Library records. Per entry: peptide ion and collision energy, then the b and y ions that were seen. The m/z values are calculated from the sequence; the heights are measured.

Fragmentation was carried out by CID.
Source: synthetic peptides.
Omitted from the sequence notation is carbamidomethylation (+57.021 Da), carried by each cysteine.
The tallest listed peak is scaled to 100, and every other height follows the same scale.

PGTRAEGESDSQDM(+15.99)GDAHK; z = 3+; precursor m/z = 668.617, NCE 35
242.137 / 9 [b5^2+]
256.129 / 6 [b3]
264.132 / 6 [y5^2+]
284.172 / 3 [y2]
337.650 / 61 [y6^2+]
355.209 / 24 [y3]
395.163 / 12 [y7^2+]
399.691 / 9 [b8^2+]
412.230 / 6 [b4]
443.207 / 36 [b9^2+]
470.236 / 18 [y4]
483.267 / 9 [b5]
500.720 / 24 [b10^2+]
502.709 / 82 [y9^2+]
527.257 / 27 [y5]
544.236 / 27 [b11^2+]
560.222 / 21 [y10^2+]
603.738 / 33 [y11^2+]
608.265 / 39 [b12^2+]
612.310 / 18 [b6]
674.293 / 18 [y6]
696.770 / 12 [y13^2+]
739.297 / 18 [b14^2+]
761.292 / 15 [y14^2+]
767.807 / 18 [b15^2+]
789.320 / 100 [y7]
796.810 / 15 [y15^2+]
798.374 / 67 [b8]
825.321 / 52 [b16^2+]
885.406 / 52 [b9]
917.378 / 18 [y8]
929.369 / 88 [b18^2+]
953.895 / 18 [y18^2+]
1000.433 / 94 [b10]
1004.410 / 36 [y9]
1087.465 / 12 [b11]
1206.469 / 6 [y11]
1215.524 / 3 [b12]
1330.551 / 12 [b13]
1392.533 / 3 [y13]

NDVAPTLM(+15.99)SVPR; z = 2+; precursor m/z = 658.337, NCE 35
230.077 / 8 [b2]
272.172 / 12 [y2]
329.146 / 42 [b3]
371.240 / 2 [y3]
400.183 / 29 [b4]
458.272 / 11 [y4]
494.268 / 8 [y9^2+]
543.802 / 8 [y10^2+]
601.316 / 2 [y11^2+]
605.308 / 5 [y5]
711.367 / 2 [b7]
718.392 / 2 [y6]
819.439 / 2 [y7]
858.403 / 2 [b8]
916.492 / 100 [y8]
945.435 / 2 [b9]
987.529 / 45 [y9]
1044.503 / 12 [b10]
1086.598 / 4 [y10]

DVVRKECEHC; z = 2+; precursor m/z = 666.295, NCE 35
316.107 / 6 [y2]
470.272 / 5 [b4]
509.713 / 2 [y7^2+]
559.247 / 4 [y8^2+]
577.275 / 100 [b9^2+]
598.367 / 10 [b5]
605.181 / 16 [y4]
608.782 / 24 [y9^2+]
727.410 / 7 [b6]
734.223 / 3 [y5]
862.318 / 4 [y6]
887.440 / 2 [b7]
1016.483 / 12 [b8]
1153.542 / 5 [b9]

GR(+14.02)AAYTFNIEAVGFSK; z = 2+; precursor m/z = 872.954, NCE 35
299.183 / 1 [b3]
370.220 / 2 [b4]
381.213 / 15 [y3]
438.235 / 67 [y4]
448.225 / 3 [b8^2+]
482.759 / 3 [y9^2+]
504.767 / 10 [b9^2+]
533.283 / 9 [b5]
537.303 / 34 [y5]
556.293 / 2 [y10^2+]
569.288 / 9 [b10^2+]
604.807 / 8 [b11^2+]
608.340 / 45 [y6]
634.331 / 8 [b6]
654.341 / 5 [b12^2+]
682.852 / 6 [b13^2+]
737.383 / 26 [y7]
756.386 / 4 [b14^2+]
759.385 / 2 [y14^2+]
781.399 / 14 [b7]
799.902 / 4 [b15^2+]
844.444 / 5 [y15^2+]
850.467 / 18 [y8]
895.442 / 25 [b8]
964.510 / 12 [y9]
1008.526 / 30 [b9]
1111.578 / 9 [y10]
1137.569 / 76 [b10]
1208.606 / 60 [b11]
1212.626 / 13 [y11]
1307.674 / 100 [b12]
1364.696 / 36 [b13]
1375.689 / 5 [y12]
1446.726 / 4 [y13]
1511.764 / 36 [b14]
1517.763 / 8 [y14]
1598.796 / 10 [b15]

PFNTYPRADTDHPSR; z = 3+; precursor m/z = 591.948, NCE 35
245.128 / 8 [b2]
248.635 / 2 [y4^2+]
262.151 / 2 [y2]
356.672 / 3 [y6^2+]
359.171 / 8 [b3]
460.219 / 3 [b4]
496.263 / 27 [y4]
527.755 / 4 [y9^2+]
531.754 / 9 [b9^2+]
576.281 / 22 [y10^2+]
582.278 / 40 [b10^2+]
611.290 / 2 [y5]
623.282 / 3 [b5]
639.791 / 22 [b11^2+]
657.813 / 14 [y11^2+]
708.321 / 22 [b12^2+]
712.337 / 5 [y6]
756.847 / 11 [b13^2+]
765.358 / 100 [y13^2+]
800.363 / 4 [b14^2+]
838.892 / 33 [y14^2+]
876.436 / 1 [b7]
1054.502 / 2 [y9]

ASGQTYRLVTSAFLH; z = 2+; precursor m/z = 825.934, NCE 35
269.161 / 7 [y2]
416.229 / 7 [y3]
487.266 / 5 [y4]
539.288 / 1 [b10^2+]
574.298 / 9 [y5]
582.804 / 3 [b11^2+]
618.323 / 5 [b12^2+]
654.359 / 1 [y11^2+]
675.346 / 18 [y6]
691.857 / 4 [b13^2+]
718.388 / 1 [y12^2+]
746.899 / 5 [y13^2+]
748.399 / 3 [b14^2+]
764.369 / 6 [b7]
774.414 / 3 [y7]
790.415 / 2 [y14^2+]
877.453 / 5 [b8]
887.499 / 3 [y8]
976.521 / 27 [b9]
1043.600 / 2 [y9]
1077.569 / 14 [b10]
1164.601 / 10 [b11]
1206.663 / 2 [y10]
1235.638 / 24 [b12]
1307.711 / 2 [y11]
1382.706 / 38 [b13]
1495.790 / 100 [b14]

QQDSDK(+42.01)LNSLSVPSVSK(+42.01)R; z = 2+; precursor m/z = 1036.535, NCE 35
432.257 / 7 [y3]
551.317 / 4 [y10^2+]
574.210 / 2 [b5]
618.357 / 2 [y5]
715.410 / 100 [y6]
744.316 / 3 [b6]
771.376 / 1 [b14^2+]
807.446 / 2 [y14^2+]
814.478 / 9 [y7]
850.963 / 1 [y15^2+]
857.400 / 3 [b7]
864.426 / 1 [b16^2+]
901.510 / 15 [y8]
908.476 / 2 [y16^2+]
971.443 / 3 [b8]
972.505 / 9 [y17^2+]
1014.594 / 11 [y9]
1101.626 / 4 [y10]
1171.559 / 4 [b10]
1215.669 / 7 [y11]
1258.591 / 3 [b11]
1328.753 / 6 [y12]
1357.659 / 19 [b12]
1454.712 / 1 [b13]
1498.859 / 4 [y13]
1640.813 / 3 [b15]

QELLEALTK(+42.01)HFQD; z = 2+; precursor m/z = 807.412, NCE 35
258.108 / 3 [b2]
262.103 / 3 [y2]
371.193 / 9 [b3]
409.172 / 8 [y3]
484.277 / 5 [b4]
501.256 / 1 [y8^2+]
546.231 / 26 [y4]
603.330 / 4 [b10^2+]
613.319 / 9 [b5]
622.320 / 2 [y10^2+]
676.864 / 15 [b11^2+]
678.862 / 2 [y11^2+]
684.356 / 29 [b6]
716.336 / 23 [y5]
740.893 / 100 [b12^2+]
743.383 / 2 [y12^2+]
797.440 / 24 [b7]
817.384 / 43 [y6]
898.488 / 7 [b8]
930.468 / 28 [y7]
1001.505 / 35 [y8]
1068.594 / 9 [b9]
1130.548 / 26 [y9]
1205.652 / 10 [b10]
1243.632 / 11 [y10]
1352.721 / 16 [b11]
1356.716 / 8 [y11]

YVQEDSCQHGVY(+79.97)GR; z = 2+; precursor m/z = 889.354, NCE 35
263.139 / 2 [b2]
391.198 / 11 [b3]
475.170 / 43 [y3]
520.240 / 14 [b4]
528.708 / 6 [y8^2+]
572.224 / 32 [y9^2+]
574.238 / 18 [y4]
602.738 / 4 [b10^2+]
629.737 / 13 [y10^2+]
631.260 / 100 [y5]
635.267 / 17 [b5]
652.272 / 6 [b11^2+]
694.258 / 2 [y11^2+]
722.299 / 3 [b6]
758.288 / 10 [y12^2+]
768.319 / 67 [y6]
802.298 / 3 [b13^2+]
807.822 / 21 [y13^2+]
882.330 / 11 [b7]
1010.388 / 12 [b8]
1056.408 / 12 [y8]
1143.440 / 93 [y9]
1147.447 / 48 [b9]
1204.469 / 9 [b10]
1258.467 / 40 [y10]
1303.537 / 62 [b11]
1387.510 / 17 [y11]
1546.567 / 23 [b12]
1603.588 / 2 [b13]

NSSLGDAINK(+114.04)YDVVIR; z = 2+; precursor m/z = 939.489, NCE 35
288.203 / 9 [y2]
289.114 / 2 [b3]
387.271 / 31 [y3]
402.198 / 1 [b4]
459.220 / 2 [b5]
486.340 / 37 [y4]
557.778 / 6 [b10^2+]
560.809 / 3 [y8^2+]
574.247 / 8 [b6]
601.367 / 36 [y5]
617.351 / 3 [y9^2+]
645.284 / 9 [b7]
652.870 / 3 [y10^2+]
696.823 / 3 [b12^2+]
710.383 / 5 [y11^2+]
738.894 / 18 [y12^2+]
746.357 / 1 [b13^2+]
758.368 / 14 [b8]
764.430 / 52 [y6]
795.892 / 36 [b14^2+]
838.952 / 56 [y14^2+]
852.434 / 3 [b15^2+]
872.411 / 6 [b9]
882.468 / 75 [y15^2+]
1006.568 / 28 [y7]
1114.549 / 17 [b10]
1120.611 / 100 [y8]
1233.695 / 38 [y9]
1277.612 / 13 [b11]
1304.732 / 41 [y10]
1392.639 / 14 [b12]
1419.759 / 11 [y11]
1476.781 / 38 [y12]
1491.707 / 15 [b13]
1589.865 / 6 [y13]
1590.776 / 13 [b14]
1676.897 / 1 [y14]
1703.860 / 9 [b15]

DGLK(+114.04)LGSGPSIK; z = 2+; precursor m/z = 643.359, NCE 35
260.197 / 3 [y2]
286.140 / 7 [b3]
347.229 / 2 [y3]
349.695 / 3 [b6^2+]
444.282 / 15 [y4]
501.303 / 82 [y5]
528.278 / 36 [b4]
557.335 / 23 [y10^2+]
570.306 / 1 [b11^2+]
585.846 / 65 [y11^2+]
588.335 / 18 [y6]
645.357 / 2 [y7]
698.383 / 7 [b6]
758.441 / 100 [y8]
785.415 / 10 [b7]
842.437 / 6 [b8]
1000.579 / 15 [y9]
1026.521 / 3 [b10]
1139.605 / 13 [b11]

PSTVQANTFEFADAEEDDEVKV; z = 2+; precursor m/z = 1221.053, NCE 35
385.208 / 2 [b4]
474.292 / 5 [y4]
513.267 / 27 [b5]
584.304 / 16 [b6]
589.319 / 43 [y5]
610.270 / 11 [y11^2+]
683.804 / 2 [y12^2+]
698.347 / 19 [b7]
704.346 / 13 [y6]
748.325 / 3 [y13^2+]
799.394 / 10 [b8]
821.860 / 2 [y14^2+]
833.389 / 31 [y7]
872.383 / 4 [y15^2+]
929.405 / 19 [y16^2+]
946.463 / 20 [b9]
962.431 / 44 [y8]
964.923 / 1 [y17^2+]
1028.953 / 4 [y18^2+]
1033.468 / 100 [y9]
1075.505 / 43 [b10]
1078.487 / 19 [y19^2+]
1129.011 / 6 [y20^2+]
1148.495 / 88 [y10]
1172.527 / 32 [y21^2+]
1222.574 / 2 [b11]
1293.611 / 16 [b12]
1366.601 / 74 [y12]
1408.638 / 49 [b13]
1479.675 / 18 [b14]
1495.643 / 69 [y13]
1608.718 / 6 [b15]
1642.712 / 76 [y14]
1737.760 / 7 [b16]
1743.760 / 43 [y15]
1852.787 / 37 [b17]
1857.802 / 36 [y16]
1928.840 / 27 [y17]
1967.814 / 8 [b18]

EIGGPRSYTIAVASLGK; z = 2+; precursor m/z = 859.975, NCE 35
317.218 / 15 [y3]
404.250 / 36 [y4]
454.230 / 2 [b5]
475.287 / 39 [y5]
481.241 / 4 [b9^2+]
537.783 / 11 [b10^2+]
555.314 / 7 [y11^2+]
573.301 / 39 [b11^2+]
574.356 / 24 [y6]
610.331 / 7 [b6]
622.835 / 24 [b12^2+]
633.364 / 1 [y12^2+]
645.393 / 30 [y7]
658.354 / 10 [b13^2+]
681.891 / 3 [y13^2+]
697.363 / 6 [b7]
701.870 / 9 [b14^2+]
710.401 / 6 [y14^2+]
738.912 / 20 [y15^2+]
758.477 / 11 [y8]
786.923 / 12 [b16^2+]
795.454 / 100 [y16^2+]
961.474 / 21 [b9]
1022.588 / 8 [y10]
1074.558 / 48 [b10]
1109.620 / 10 [y11]
1145.595 / 88 [b11]
1244.663 / 87 [b12]
1315.700 / 71 [b13]
1402.733 / 42 [b14]
1476.817 / 3 [y15]
1515.817 / 62 [b15]
1572.838 / 28 [b16]
1589.901 / 2 [y16]